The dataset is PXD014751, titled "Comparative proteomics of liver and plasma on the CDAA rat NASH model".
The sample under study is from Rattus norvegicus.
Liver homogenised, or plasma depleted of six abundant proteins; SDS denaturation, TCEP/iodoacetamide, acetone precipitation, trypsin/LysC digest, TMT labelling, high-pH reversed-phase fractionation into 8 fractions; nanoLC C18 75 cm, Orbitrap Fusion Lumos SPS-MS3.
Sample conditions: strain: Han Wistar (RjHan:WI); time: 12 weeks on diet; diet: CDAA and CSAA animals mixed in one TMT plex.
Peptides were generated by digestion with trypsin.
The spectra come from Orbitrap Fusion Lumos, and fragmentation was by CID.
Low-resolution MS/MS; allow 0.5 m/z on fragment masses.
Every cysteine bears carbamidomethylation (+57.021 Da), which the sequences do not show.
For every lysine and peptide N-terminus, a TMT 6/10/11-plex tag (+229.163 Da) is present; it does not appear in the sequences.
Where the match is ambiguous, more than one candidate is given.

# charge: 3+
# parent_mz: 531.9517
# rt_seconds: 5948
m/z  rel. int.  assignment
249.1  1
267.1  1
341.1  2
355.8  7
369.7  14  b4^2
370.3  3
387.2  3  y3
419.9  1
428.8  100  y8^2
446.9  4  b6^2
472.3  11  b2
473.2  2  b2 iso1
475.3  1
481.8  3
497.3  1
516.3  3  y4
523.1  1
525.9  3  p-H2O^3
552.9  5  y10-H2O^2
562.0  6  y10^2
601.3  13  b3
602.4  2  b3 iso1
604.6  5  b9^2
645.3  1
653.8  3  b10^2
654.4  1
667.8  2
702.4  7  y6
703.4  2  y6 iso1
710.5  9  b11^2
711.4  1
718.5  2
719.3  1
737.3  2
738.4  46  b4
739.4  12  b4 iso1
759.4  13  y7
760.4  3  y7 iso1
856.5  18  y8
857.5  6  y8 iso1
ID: LEEHPGGEEVLR (secure)
PTMs: only the fixed ones | Molecular formula: C66[13C]4H113N18[15N]O23 | Bonds covered: 9 of 11 | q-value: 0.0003 | Observed mass: 1592.833 Da | Stretches of unproven order: L1-E2, G7-E8